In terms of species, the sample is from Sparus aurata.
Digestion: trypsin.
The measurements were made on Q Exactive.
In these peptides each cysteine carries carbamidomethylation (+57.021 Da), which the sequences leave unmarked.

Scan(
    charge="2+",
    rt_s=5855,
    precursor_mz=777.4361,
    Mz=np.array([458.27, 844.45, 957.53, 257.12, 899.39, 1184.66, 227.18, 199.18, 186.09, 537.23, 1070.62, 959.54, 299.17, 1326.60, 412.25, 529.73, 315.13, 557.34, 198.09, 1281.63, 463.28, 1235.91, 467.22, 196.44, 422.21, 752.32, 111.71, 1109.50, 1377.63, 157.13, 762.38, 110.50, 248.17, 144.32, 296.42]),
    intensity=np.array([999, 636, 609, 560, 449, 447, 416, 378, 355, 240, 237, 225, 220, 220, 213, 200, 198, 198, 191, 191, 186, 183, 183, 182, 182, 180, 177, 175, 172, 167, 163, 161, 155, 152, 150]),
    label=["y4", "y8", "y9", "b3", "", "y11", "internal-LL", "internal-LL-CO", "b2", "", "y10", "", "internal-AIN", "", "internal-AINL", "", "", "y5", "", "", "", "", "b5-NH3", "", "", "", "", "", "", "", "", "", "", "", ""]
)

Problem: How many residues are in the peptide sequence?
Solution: 15 amino acid residues.

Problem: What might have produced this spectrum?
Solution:
- GQAINLLDTAVPVSR, 0.99